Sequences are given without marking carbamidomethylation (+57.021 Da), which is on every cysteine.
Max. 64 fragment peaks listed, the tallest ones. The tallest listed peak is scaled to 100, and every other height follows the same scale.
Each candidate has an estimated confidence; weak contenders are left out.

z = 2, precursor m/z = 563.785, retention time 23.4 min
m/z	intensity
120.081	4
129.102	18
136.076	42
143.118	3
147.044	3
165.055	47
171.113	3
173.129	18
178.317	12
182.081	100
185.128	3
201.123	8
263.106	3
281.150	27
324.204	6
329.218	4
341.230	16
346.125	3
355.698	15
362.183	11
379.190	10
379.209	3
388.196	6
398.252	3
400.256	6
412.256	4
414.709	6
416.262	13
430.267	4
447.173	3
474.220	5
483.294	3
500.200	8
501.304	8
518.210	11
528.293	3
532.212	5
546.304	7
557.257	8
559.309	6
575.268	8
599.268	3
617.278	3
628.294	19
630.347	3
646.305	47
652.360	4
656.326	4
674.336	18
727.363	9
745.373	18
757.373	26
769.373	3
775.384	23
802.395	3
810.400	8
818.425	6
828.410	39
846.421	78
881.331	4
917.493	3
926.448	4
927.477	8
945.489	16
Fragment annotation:
* 182.081 = y1
* 281.150 = y2
* 926.448 = y8
* 201.123 = b2
* 329.218 = b3
* 430.267 = b4
* 559.309 = b5
* 674.336 = b6
* 775.384 = b7
* 388.196 = b7++
* 846.421 = b8
* 945.489 = b9
* 412.256 = b4-H2O
* 656.326 = b6-H2O
* 757.373 = b7-H2O
* 379.190 = b7-H2O++
* 828.410 = b8-H2O
* 414.709 = b8-H2O++
* 927.477 = b9-H2O
* 173.129 = a2
* 818.425 = a8
* 917.493 = a9
* 143.118 = int(AV-CO)
* 171.113 = int(AV)
* 346.125 = int(TED)
* 447.173 = int(TEDT)
* 474.220 = int(KTED)
* 136.076 = immonium Y
ID: SLKTEDTAVY
Probability correct: 99%
PTMs: none; Chemical formula: C49H79N11O19; Calculated monoisotopic mass: 1125.5554 Da; Bond coverage: 8 of 9; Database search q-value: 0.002; Order not shown by the fragments: S1-L2

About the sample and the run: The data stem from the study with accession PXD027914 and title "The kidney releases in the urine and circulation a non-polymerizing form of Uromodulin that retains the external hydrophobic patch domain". The sample comes from Homo sapiens. The sample: method: Orbitrap Fusion Lumos, chymotrypsin digest, EThcD. The sample was digested using chymotrypsin. Dissociation method: HCD.